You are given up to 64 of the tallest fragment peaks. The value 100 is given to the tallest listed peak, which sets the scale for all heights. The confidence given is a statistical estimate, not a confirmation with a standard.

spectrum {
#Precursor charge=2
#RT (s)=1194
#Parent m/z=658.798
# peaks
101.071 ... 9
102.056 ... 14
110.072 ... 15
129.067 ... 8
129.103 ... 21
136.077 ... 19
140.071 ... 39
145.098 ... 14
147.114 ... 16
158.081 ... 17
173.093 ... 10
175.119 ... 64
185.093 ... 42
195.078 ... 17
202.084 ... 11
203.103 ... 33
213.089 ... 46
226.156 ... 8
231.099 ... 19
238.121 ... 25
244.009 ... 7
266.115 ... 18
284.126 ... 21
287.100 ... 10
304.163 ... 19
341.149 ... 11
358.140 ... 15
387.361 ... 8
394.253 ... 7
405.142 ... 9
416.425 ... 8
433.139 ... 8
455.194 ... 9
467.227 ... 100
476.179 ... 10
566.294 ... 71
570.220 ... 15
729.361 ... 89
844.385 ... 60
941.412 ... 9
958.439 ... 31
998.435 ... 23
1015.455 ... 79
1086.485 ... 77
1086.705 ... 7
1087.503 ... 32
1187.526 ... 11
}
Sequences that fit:
1) ETAGNDYVYER - 90%
Modifications: none; Monoisotopic mass: 1315.5681 Da; Matched intensity: 73%; Bond coverage: 10 of 10; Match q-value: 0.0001; From protein: Mitochondrial translation factor 2 (MTF2, P10849); Location: 122-132; Observed mass: 1315.581 Da; Stretches of unproven order: none
Peaks accounted for:
101.071	internal AG-CO
102.056	a1
129.067	internal AG
136.077	immonium Y
145.098	internal TA-CO
173.093	internal TA
175.119	y1
203.103	a2
213.089	b2-H2O
231.099	b2
284.126	b3-H2O
287.100	internal GND
304.163	y2
341.149	b4-H2O
358.140	internal AGND
455.194	b5-H2O
467.227	y3
566.294	y4
570.220	b6-H2O
729.361	y5
844.385	y6
941.412	y7-NH3
958.439	y7
998.435	y8-NH3
1015.455	y8
1086.485	y9
1187.526	y10

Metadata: The sample under study is from Saccharomyces cerevisiae. Sample details: material: mitochondria; genotype: fmp40 deletion; method: Orbitrap Exploris 480, DDA positive mode. Digestion: trypsin. Fragmentation = HCD.